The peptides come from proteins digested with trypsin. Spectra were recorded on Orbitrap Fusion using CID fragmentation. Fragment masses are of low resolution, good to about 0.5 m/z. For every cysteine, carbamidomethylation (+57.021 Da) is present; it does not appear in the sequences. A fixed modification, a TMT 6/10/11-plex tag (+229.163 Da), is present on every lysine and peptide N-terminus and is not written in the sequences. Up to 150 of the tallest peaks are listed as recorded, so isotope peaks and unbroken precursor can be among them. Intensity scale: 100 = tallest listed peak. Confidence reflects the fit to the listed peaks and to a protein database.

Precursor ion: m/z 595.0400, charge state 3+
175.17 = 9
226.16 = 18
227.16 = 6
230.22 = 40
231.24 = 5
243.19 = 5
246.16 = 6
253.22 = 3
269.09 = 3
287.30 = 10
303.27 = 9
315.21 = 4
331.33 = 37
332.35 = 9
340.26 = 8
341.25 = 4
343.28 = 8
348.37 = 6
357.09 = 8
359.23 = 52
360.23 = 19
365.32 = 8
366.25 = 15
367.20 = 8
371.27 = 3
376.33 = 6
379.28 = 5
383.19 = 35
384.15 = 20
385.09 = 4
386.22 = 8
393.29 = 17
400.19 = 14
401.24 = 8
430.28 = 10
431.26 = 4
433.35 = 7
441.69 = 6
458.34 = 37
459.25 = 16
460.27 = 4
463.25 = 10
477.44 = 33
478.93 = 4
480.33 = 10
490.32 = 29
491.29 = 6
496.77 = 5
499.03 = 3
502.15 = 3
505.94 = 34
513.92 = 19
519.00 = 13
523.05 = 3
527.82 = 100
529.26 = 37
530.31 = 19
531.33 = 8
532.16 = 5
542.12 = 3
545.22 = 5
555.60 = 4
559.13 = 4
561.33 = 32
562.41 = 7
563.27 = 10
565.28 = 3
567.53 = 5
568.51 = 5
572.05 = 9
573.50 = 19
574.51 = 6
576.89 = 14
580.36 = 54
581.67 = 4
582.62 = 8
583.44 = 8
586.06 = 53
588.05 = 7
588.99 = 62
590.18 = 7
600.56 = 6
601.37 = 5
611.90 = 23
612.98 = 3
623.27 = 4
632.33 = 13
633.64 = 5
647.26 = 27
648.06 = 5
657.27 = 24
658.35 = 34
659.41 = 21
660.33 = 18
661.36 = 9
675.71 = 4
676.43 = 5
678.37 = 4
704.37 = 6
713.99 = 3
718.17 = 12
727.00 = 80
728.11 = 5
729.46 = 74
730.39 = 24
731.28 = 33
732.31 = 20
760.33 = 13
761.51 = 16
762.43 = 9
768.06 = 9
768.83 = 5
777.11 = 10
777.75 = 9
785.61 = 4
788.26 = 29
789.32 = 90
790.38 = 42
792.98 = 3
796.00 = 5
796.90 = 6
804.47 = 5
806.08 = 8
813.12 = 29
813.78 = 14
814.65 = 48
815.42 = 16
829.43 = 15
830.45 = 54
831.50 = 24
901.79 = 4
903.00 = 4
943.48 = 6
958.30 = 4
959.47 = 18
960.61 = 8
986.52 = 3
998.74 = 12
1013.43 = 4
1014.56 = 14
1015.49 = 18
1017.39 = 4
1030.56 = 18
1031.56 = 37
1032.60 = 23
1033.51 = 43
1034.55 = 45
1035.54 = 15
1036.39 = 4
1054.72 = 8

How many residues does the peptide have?
A total of 12 residues.

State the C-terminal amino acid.
K, that is, lysine.

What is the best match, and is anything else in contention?
TPKPATPAAGGK (prob. 99%)

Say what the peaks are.
- a1, 303.27
- b1, 331.33
- y6^2, 365.32
- y1, 376.33
- b3^2, 393.29
- a2, 400.19
- y2, 433.35
- b5^2, 477.44
- y3, 490.32
- y3+i, 491.29
- b6-H2O^2, 519.00
- b6^2, 527.82
- y4, 561.33
- y4+i, 562.41
- precursor-H2O^3, 588.99
- b8^2, 611.90
- y5, 632.33
- y11^2, 727.00
- y6, 729.46
- y6+i, 730.39
- b3, 785.61
- y7, 830.45
- y7+i, 831.50
- y9, 998.74
- b6, 1054.72

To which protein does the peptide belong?
Uncharacterized protein (PAPYR_10294, A0ABQ8UDI0), residues 120 to 131.